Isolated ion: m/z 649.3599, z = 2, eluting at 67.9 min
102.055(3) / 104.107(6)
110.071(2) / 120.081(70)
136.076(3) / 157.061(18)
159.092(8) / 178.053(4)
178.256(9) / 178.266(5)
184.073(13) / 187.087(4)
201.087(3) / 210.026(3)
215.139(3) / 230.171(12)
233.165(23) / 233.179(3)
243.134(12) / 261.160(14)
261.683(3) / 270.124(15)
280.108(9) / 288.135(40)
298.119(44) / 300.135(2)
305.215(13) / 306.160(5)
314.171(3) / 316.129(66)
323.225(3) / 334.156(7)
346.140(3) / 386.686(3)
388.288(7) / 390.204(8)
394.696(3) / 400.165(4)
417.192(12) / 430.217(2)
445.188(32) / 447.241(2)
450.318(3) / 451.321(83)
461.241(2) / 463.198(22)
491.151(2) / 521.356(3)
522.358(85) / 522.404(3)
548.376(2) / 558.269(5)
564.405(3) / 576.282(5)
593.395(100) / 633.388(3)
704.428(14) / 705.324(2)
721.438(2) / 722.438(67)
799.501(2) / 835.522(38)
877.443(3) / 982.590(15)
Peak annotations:
mz,ion
451.321,y1
522.358,y2
593.395,y3
722.438,y4
835.522,y5
982.590,y6
316.129,b2
463.198,b3
576.282,b4
705.324,b5
704.428,y4-H2O
298.119,b2-H2O
445.188,b3-H2O
558.269,b4-H2O
102.055,a1
288.135,a2
201.087,internal-EA
215.139,internal-LE-CO
233.165,internal-FL-CO
243.134,internal-LE
261.160,internal-FL
306.160,internal-WF-CO
314.171,internal-LEA
334.156,internal-WF
390.204,internal-FLE
447.241,internal-WFL
461.241,internal-FLEA
120.081,F immonium
159.092,W immonium
305.215,intact tag
Hits:
#1 EWFLEAAK[TMTpro], almost certain
Modified residues: a TMTpro tag on K8
Elemental formula: C56[13C]7H93N11[15N]2O16
Error: +1.1 ppm
Matched intensity: 82%
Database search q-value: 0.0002
Precursor neutral mass: 1296.705 Da
Order taken from the database: E1-W2

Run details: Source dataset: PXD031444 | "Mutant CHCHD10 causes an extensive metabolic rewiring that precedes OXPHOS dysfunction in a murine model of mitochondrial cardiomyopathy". The biological source of the sample is Mus musculus. Conditions of this sample: material: heart. The digestion used trypsin. How were the spectra acquired? On Orbitrap Fusion Lumos, using HCD.